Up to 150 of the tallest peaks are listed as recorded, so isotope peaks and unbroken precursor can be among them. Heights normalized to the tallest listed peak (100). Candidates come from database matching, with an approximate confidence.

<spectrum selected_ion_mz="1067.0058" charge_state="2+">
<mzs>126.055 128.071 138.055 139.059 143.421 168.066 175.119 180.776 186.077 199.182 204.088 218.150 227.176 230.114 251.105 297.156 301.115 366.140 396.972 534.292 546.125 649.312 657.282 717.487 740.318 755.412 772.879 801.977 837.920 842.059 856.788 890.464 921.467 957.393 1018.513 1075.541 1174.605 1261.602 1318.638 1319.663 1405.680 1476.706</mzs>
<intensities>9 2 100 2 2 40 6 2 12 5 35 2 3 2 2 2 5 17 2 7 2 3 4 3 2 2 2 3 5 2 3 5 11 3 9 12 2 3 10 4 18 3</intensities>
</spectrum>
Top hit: SAAGGDPTASGSVGGAGALDGTSAAK (90%)
Mods: none
Elemental formula: C85H141N27O37
Monoisotopic mass: 2131.9982 Da
Mass error: -0.5 ppm
Bond coverage: 12 of 25
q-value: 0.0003
From protein: Clu domain-containing protein (Tb08.4A8.470, Q57UX4)
Organism: Trypanosoma brucei
Residues whose order the peaks leave open: S1-A3, G4-D6, P7-T8, G11-S12, G15-A16, G17-L19, G21-A24, A25-K26
Assignments: 218.150 y(2), 534.292 y(6), 649.312 y(7), 890.464 y(10), 1018.513 y(12), 1075.541 y(13), 1174.605 y(14), 1318.638 y(16), 1405.680 y(17), 1476.706 y(18), 837.920 y(20)^2, 230.114 b(3), 657.282 b(8), 301.115 int(AGGD)

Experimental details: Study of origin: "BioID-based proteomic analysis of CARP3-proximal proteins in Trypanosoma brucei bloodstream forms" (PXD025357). The sample material stems from Trypanosoma brucei. Digestion protease: trypsin. Source instrument: Q Exactive. The peak lists were processed by MaxQuant, which moves fragments of known charge to their 1+ m/z.